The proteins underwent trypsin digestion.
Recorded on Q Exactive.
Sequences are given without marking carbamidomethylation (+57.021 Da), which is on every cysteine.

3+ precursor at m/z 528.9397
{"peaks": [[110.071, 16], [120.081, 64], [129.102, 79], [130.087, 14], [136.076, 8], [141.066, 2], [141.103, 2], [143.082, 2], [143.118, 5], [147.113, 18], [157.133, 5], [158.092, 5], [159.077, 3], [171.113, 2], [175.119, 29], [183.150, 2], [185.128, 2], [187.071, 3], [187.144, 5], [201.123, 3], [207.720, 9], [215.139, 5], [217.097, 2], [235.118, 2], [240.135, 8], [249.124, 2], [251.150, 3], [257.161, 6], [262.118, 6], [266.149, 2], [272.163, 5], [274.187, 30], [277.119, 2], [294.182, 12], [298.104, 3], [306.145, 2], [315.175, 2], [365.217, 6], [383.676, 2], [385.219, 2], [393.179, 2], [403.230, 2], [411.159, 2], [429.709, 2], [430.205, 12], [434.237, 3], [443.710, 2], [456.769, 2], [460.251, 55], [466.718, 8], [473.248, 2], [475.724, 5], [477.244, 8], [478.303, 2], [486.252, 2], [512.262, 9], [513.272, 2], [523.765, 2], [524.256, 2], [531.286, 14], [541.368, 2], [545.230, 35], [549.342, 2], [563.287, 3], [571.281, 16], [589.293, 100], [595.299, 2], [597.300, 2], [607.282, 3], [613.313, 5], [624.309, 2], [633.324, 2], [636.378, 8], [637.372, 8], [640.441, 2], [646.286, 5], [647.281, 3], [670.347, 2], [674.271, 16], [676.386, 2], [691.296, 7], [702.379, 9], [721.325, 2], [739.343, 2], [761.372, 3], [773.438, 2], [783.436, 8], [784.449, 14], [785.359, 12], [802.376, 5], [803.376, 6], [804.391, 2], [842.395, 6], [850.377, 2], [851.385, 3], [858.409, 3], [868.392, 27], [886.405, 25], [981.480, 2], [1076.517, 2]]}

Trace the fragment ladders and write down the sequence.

Neutral precursor mass: 1583.797 Da, from m/z 528.9397 at charge 3+.

The y series goes from the C-terminus, and its starting value is water plus a proton (19.018):
y1 147.113: +128.095 = K
y2 294.182: +147.069 = F
y3 365.217: +71.035 = A
y4 478.303: +113.086 = L/I
y5 549.342: +71.039 = A
y6 636.378: +87.036 = S
y7 783.436: +147.058 = F
Difference between MH+ and the last y ion: 801.37 = a gap (residues unknown)

Reading from the N-terminal end, the b series starts at a proton (1.007):
b 315.175: +314.168 = a gap consistent with K + W
b 430.205: +115.030 = D
b 545.230: +115.025 = D
b 674.271: +129.041 = E
b 802.376: +128.105 = K

So far the sequence reads {314.168}DDEKFSALAFK, with masses in place of the unread parts. L stands for leucine or isoleucine, which have the same mass.

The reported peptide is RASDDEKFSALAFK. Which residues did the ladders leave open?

The gap of 314.168 is RAS, calculated 314.170.
The whole peptide comes to 1583.794 Da, against 1583.797 measured.

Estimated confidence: secure, 99%
Marked peaks: 120.081 [imm(F)]; 129.102 [y1-H2O]; 130.087 [y1-NH3]; 147.113 [y1]; 158.092 [b3²⁺]; 294.182 [y2]; 306.145 [int(FSA)]; 315.175 [b3]; 365.217 [y3]; 393.179 [b7-NH3²⁺]; 403.230 [int(ALAF)]; 430.205 [b4]; 434.237 [int(KFSA)]; 478.303 [y4]; 545.230 [b5]; 549.342 [y5]; 636.378 [y6]; 674.271 [b6]; 783.436 [y7]; 802.376 [b7]